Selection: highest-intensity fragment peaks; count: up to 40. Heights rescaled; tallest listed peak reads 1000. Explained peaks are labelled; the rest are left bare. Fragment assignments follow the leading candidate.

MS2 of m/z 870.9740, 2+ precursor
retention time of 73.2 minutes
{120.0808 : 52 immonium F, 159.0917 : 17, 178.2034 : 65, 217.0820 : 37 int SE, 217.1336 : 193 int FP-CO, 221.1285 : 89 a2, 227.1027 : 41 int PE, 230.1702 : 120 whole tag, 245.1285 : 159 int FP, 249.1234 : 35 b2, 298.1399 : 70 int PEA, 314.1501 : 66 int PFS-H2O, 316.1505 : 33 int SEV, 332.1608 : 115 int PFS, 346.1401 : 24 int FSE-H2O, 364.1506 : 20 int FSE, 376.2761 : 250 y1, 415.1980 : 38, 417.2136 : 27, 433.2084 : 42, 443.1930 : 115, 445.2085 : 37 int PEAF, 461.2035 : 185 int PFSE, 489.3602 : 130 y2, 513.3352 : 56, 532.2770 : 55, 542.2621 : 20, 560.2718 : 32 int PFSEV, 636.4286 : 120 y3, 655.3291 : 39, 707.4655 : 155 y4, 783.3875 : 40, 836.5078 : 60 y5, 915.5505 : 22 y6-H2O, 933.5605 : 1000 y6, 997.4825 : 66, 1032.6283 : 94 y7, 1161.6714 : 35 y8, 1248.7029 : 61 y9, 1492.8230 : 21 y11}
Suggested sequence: TFPFSEVPEAFLK[TMT6plex] [0.99]
Mods: a TMT 6/10/11-plex tag on K13
Formula: C82[13C]4H126N15[15N]O22
Monoisotopic mass: 1739.9337 Da
Matched intensity: 85%
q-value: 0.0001
Protein match: NAD(P)H oxidoreductase RTN4IP1, mitochondrial (Rtn4ip1, Q924D0)
Position in protein: 369-381
Species: Mus musculus
Neutral mass: 1739.933 Da
Residues whose order the peaks leave open: T1-F2, P3-F4

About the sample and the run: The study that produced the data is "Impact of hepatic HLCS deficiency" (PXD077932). Sample species: Mus musculus. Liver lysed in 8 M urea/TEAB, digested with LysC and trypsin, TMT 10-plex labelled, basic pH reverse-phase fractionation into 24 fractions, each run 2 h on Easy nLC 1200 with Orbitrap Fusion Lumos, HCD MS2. Sample details: run type: fraction series; material: liver; genotype: Hlcs floxed; time: 24 h fasted; tmt mix: eGFP-injected control and iCre-injected Hlcs liver knockout; fraction: 5. Enzymatic digestion was performed using trypsin. The measurements used Orbitrap Fusion Lumos as the mass spectrometer and HCD for fragmentation.